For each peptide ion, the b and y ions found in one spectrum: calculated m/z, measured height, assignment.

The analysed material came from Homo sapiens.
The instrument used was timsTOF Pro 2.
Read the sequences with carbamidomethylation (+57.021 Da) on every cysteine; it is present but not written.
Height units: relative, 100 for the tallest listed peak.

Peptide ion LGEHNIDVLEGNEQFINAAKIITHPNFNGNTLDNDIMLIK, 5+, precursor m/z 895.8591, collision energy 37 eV
504.321 40 y4
589.296 81 b11(2+)
710.839 65 b13(2+)
732.432 100 y6
779.368 69 b7
846.475 62 y7
878.437 50 b8
961.502 51 y8
991.521 11 b9
997.484 98 b18(2+)
1074.586 39 y9
1120.563 34 b10

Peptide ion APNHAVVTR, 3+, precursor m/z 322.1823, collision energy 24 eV
276.167 49 y2
341.703 12 y6(2+)
375.235 58 y3
398.725 41 y7(2+)
420.199 55 b4
447.251 46 y8(2+)
474.303 59 y4
545.341 100 y5
682.399 56 y6
790.421 21 b8
796.442 24 y7

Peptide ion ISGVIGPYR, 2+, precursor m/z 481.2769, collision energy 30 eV
435.235 14 y3
492.257 68 y4
605.341 89 y5
704.409 50 y6
761.430 33 y7
848.462 100 y8

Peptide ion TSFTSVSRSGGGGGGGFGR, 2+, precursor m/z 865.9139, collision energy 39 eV
232.140 99 y2
336.155 72 b3
379.209 37 y3
436.230 47 y4
437.203 33 b4
493.252 32 y5
524.235 48 b5
550.273 65 y6
607.295 9 y7
623.304 43 b6
664.316 64 y8
710.336 100 b7
721.338 51 y9
778.359 58 y10
865.391 67 y11
866.437 45 b8
1010.490 47 b10
1067.512 36 b11
1238.576 48 b14
1295.597 20 b15

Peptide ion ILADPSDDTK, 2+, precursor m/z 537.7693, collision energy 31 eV
227.175 6 b2
248.160 7 y2
298.213 15 b3
363.187 10 y3
413.239 14 b4
478.214 14 y4
565.246 9 y5
597.324 5 b6
662.299 100 y6
712.351 2 b7
777.326 16 y7
827.378 11 b8
848.363 97 y8
928.426 7 b9
961.447 40 y9

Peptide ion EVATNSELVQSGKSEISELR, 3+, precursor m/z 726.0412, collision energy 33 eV
229.118 32 b2
300.155 33 b3
401.203 51 b4
504.278 52 y4
509.780 41 y9(2+)
515.246 38 b5
553.296 73 y10(2+)
602.278 42 b6
617.325 39 y11(2+)
617.362 25 y5
666.859 45 y12(2+)
723.402 55 y13(2+)
731.321 26 b7
746.404 63 y6
780.381 34 b15(2+)
787.923 56 y14(2+)
831.439 37 y15(2+)
833.436 44 y7
836.923 17 b16(2+)
844.405 33 b8
888.460 86 y16(2+)
938.984 74 y17(2+)
974.503 100 y18(2+)
1018.553 7 y9
1105.585 8 y10
1158.564 41 b11
1233.643 32 y11
1445.796 26 y13

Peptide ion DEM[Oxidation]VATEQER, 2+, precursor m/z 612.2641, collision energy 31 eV
392.112 11 b3
432.220 72 y3
561.263 77 y4
562.218 61 b5
662.310 39 y5
733.348 31 y6
832.416 46 y7
979.451 100 y8

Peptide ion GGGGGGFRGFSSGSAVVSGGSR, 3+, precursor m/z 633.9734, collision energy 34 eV
319.172 13 y3
331.185 20 y7(2+)
376.194 11 y4
425.701 27 b10(2+)
463.226 50 y5
490.204 15 b7
512.733 26 b12(2+)
562.294 100 y6
584.760 31 b14(2+)
620.279 18 b15(2+)
646.306 9 b8
661.363 33 y7
669.813 19 b16(2+)
703.327 11 b9
719.347 16 b17(2+)
732.400 29 y8
779.392 21 y16(2+)
791.374 10 b19(2+)
807.903 11 y17(2+)
819.432 12 y9
836.414 15 y18(2+)
850.395 9 b10
863.401 10 b21(2+)
864.924 11 y19(2+)
876.453 2 y10
893.435 16 y20(2+)
937.427 12 b11
963.485 13 y11
1024.459 13 b12
1050.517 13 y12
1081.481 14 b13
1168.513 8 b14
1239.550 16 b15
1254.607 9 y14
1338.619 12 b16

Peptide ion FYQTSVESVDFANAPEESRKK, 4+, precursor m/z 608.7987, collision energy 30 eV
311.139 33 b2
437.243 5 y7(2+)
439.198 4 b3
472.762 24 y8(2+)
518.341 26 y4
529.783 32 y9(2+)
540.245 24 b4
565.302 67 y10(2+)
627.277 39 b5
638.836 82 y11(2+)
647.383 27 y5
696.349 98 y12(2+)
726.346 27 b6
745.884 31 y13(2+)
776.426 9 y6
789.400 66 y14(2+)
853.921 67 y15(2+)
855.388 4 b7
873.479 100 y7
942.420 22 b8
944.516 29 y8
946.971 33 y17(2+)
997.495 27 y18(2+)
1058.559 4 y9
1129.596 24 y10
1156.516 9 b10
1391.691 10 y12

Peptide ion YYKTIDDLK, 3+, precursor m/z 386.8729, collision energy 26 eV
260.197 100 y2
327.134 53 b2
375.224 60 y3
416.742 98 y7(2+)
490.251 48 y4
556.277 48 b4
603.335 23 y5
669.361 64 b5
704.383 23 y6
832.477 76 y7

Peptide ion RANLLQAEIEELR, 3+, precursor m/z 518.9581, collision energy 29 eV
228.146 29 b2
330.190 33 y5(2+)
342.188 63 b3
348.711 24 b6(2+)
417.246 51 y3
455.272 57 b4
546.288 77 y4
568.357 93 b5
659.372 100 y5
696.415 33 b6
767.452 38 b7
788.415 72 y6
859.452 79 y7
896.495 45 b8
987.511 37 y8
1009.579 14 b9

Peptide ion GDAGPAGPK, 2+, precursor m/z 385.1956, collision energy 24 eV
244.166 57 y2
301.187 30 y3
372.224 97 y4
469.277 34 y5
526.298 81 y6
597.336 100 y7

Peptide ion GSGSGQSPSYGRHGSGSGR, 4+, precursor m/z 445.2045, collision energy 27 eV
319.172 32 y3
376.194 9 y4
407.207 30 y8(2+)
435.718 21 y9(2+)
463.226 19 y5
517.250 7 y10(2+)
520.247 16 y6
560.766 45 y11(2+)
561.226 19 b7
561.252 35 b12(2+)
609.292 100 y12(2+)
652.808 74 y13(2+)
657.306 24 y7
658.292 33 b14(2+)
716.837 22 y14(2+)
745.348 28 y15(2+)